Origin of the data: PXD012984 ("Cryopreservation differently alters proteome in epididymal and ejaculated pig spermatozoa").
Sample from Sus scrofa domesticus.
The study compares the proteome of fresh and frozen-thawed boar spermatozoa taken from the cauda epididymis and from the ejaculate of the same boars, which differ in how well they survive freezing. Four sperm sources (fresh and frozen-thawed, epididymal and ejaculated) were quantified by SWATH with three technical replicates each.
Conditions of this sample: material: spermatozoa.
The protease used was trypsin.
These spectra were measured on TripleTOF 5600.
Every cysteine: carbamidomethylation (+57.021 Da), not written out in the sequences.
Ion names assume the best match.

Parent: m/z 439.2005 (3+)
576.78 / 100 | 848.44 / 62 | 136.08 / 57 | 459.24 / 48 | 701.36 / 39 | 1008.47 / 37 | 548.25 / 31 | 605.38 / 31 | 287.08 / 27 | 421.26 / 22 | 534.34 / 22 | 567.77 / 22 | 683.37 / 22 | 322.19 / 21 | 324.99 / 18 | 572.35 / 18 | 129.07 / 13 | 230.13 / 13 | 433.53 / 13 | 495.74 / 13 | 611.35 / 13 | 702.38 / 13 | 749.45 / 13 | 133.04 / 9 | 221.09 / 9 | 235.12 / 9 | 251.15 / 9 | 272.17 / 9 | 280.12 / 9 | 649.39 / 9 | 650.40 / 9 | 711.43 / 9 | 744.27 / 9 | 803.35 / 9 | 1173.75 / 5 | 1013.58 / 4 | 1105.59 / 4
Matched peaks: 322.19 = y2; 459.24 = y3; 230.13 = y3++; 701.36 = y5; 848.44 = y6; 1008.47 = y7; 548.25 = y8++; 576.78 = y9++; 221.09 = b2; 744.27 = b6; 683.37 = y5-H2O; 495.74 = y7-H2O++; 567.77 = y9-H2O++; 433.53 = p-NH3+++; 251.15 = int IH; 133.04 = Imm-C(cam); 136.08 = Imm-Y
Proposed sequence: YGSCFEIHFR - firm
PTMs: only the fixed ones
Chemical formula: C60H82N16O16S
Calculated monoisotopic mass: 1314.5815 Da
Intensity explained: 66%
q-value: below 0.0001